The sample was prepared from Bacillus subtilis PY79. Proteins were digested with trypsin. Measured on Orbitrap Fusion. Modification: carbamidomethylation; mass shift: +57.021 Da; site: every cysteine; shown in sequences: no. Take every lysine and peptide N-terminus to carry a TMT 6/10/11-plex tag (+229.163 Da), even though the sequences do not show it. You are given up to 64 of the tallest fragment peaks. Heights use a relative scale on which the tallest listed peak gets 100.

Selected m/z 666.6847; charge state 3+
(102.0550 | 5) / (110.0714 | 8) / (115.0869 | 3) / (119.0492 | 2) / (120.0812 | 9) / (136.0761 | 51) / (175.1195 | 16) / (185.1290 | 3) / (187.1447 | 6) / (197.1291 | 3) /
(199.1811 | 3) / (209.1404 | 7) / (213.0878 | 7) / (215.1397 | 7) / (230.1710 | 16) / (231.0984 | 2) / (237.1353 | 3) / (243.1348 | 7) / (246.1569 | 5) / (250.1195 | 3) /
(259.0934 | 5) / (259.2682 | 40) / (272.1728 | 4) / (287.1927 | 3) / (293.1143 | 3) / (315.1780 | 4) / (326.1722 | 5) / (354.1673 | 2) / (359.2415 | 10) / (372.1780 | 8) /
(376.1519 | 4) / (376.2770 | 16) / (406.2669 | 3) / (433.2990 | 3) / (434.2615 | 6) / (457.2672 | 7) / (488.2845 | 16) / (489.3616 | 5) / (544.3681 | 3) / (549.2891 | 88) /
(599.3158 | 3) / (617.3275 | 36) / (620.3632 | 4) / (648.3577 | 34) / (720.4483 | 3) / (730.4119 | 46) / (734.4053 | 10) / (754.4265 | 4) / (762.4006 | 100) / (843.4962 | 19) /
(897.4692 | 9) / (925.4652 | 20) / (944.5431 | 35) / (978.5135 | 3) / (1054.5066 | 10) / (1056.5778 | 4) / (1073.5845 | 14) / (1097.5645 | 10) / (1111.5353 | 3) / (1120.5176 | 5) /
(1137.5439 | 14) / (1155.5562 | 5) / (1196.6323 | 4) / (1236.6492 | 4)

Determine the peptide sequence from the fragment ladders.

The 3+ precursor at m/z 666.6847 corresponds to a neutral mass of 1997.032 Da.

y series, C-terminal residue first, counted from water plus a proton (19.018):
y1 175.1195: +156.1017 = R
y2 246.1569: +71.0374 = A
y3 359.2415: +113.0846 = L/I
y4 488.2845: +129.0430 = E
y5 617.3275: +129.0430 = E
y6 730.4119: +113.0844 = L/I
y7 843.4962: +113.0843 = L/I
y8 944.5431: +101.0469 = T
y9 1073.5845: +129.0414 = E
y10 1236.6492: +163.0647 = Y
From the end of the y ladder to the whole peptide (MH+): 761.39 = an unresolved gap

b ladder from the N-terminus, baseline proton = 1.007:
b1 287.1927: +286.1854 = G with the terminal +229.16
b2 434.2615: +147.0688 = F
b3 549.2891: +115.0276 = D
b4 648.3577: +99.0686 = V
b5 762.4006: +114.0429 = N
b6 925.4652: +163.0646 = Y
b7 1054.5066: +129.0414 = E
b8 1155.5562: +101.0496 = T

The matched sequence, GFDVNYETLIEEIAR, has a theoretical mass of 1997.031 Da. Caveat: nothing in these steps tells L from I.

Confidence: 0.99
Interpreted peaks: immonium E (102.0550), immonium F (120.0812), immonium Y (136.0761), y1 (175.1195), internal IA (185.1290), internal TL-CO (187.1447), internal TL-H2O (197.1291), internal ET-H2O (213.0878), internal TL (215.1397), intact tag (230.1710), internal ET (231.0984), internal IE (243.1348), y2 (246.1569), internal EE (259.0934), b1 (287.1927), internal YE (293.1143), internal IEE-H2O (354.1673), y3 (359.2415), internal IEE (372.1780), a2 (406.2669), b2 (434.2615), internal ETLI (457.2672), y4 (488.2845), b3 (549.2891), y5-H2O (599.3158), y5 (617.3275), a4 (620.3632), b4 (648.3577), y6 (730.4119), a5 (734.4053), b5 (762.4006), y7 (843.4962), a6 (897.4692), b6 (925.4652), y8 (944.5431), b7 (1054.5066), y9 (1073.5845), b8-H2O (1137.5439), b8 (1155.5562), y10 (1236.6492)